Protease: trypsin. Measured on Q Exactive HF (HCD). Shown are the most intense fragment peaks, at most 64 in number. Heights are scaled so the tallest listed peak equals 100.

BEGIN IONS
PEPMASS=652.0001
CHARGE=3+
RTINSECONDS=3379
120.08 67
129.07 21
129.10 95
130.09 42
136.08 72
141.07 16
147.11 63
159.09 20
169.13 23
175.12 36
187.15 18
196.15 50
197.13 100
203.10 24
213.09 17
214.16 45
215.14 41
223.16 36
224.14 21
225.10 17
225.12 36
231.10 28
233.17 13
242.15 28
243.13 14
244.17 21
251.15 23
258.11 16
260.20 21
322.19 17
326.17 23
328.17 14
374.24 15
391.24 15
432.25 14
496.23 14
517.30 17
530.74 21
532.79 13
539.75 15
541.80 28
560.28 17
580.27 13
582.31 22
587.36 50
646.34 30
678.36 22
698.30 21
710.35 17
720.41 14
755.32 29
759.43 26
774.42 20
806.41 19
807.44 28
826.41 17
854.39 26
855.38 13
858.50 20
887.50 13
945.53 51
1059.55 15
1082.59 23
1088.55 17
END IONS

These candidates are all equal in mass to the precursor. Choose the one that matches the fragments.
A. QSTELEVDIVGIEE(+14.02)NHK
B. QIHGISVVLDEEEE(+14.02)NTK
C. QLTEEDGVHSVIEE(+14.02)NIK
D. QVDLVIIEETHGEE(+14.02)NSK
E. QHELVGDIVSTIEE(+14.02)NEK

Selected: C, QLTEEDGVHSVIEE(+14.02)NIK. Tally of matched b and y ions: 1 for A, 2 for B, 11 for C, 2 for D and 1 for E.

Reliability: strong, 85%
Fragment assignments:
y1	147.11
y2	260.20
y3	374.24
y4	517.30
y5	646.34
y6	759.43
y7	858.50
y8	945.53
y9	1082.59
y9 2+	541.80
b2	242.15
y1-H2O	129.10
y1-NH3	130.09
y9-H2O 2+	532.79
b2-H2O	224.14
b2-NH3	225.12
b3-NH3	326.17
b6-H2O	698.30
b7-H2O	755.32
b8-H2O	854.39
b8-NH3	855.38
b9-H2O 2+	496.23
b10-H2O 2+	539.75
b13-H2O 2+	710.35
a2	214.16